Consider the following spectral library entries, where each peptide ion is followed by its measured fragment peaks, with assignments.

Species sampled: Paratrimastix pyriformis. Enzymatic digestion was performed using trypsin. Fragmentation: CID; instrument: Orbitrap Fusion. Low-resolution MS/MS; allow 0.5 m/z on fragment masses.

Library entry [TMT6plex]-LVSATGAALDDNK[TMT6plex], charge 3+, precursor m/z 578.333
230.34  106; 370.72  81 b_6-H2O 2+; 376.28  184 y_1; 379.76  68 b_6 2+; 415.38  369 b_7 2+;
417.66  111; 425.01  50; 442.35  83 b_2; 451.00  999 b_8 2+; 452.82  97 y_6 2+;
460.77  865; 481.14  91; 481.74  106; 482.35  82; 490.43  159 y_2;
491.43  53 y_2 13C; 496.32  160; 505.28  77; 506.15  62; 507.46  796 b_9 2+;
529.39  72 b_3; 537.73  84; 546.32  515; 547.93  122; 556.08  58;
558.84  106; 560.80  180; 561.95  57; 564.78  118 b_10 2+; 566.68  307;
568.03  55; 569.81  98; 571.15  243; 572.56  338 precursor-H2O 3+; 588.21  53;
605.40  198 y_3; 606.47  51 y_3 13C; 615.82  53; 642.27  114; 643.26  105;
679.73  106 b_12 2+; 700.28  56; 702.32  95; 703.38  142 y_4-NH3; 720.42  454 y_4;
721.44  171 y_4 13C; 756.42  73; 758.47  87 b_6; 771.34  53; 775.25  71;
776.34  60; 785.07  57; 793.74  170; 794.38  168; 795.25  52;
829.53  114 b_7; 830.57  78 b_7 13C; 833.49  98 y_5; 834.67  54 y_5 13C; 900.57  187 b_8;
901.55  133 b_8 13C; 999.44  68; 1000.54  80; 1001.53  73
Assignment confidence: very strong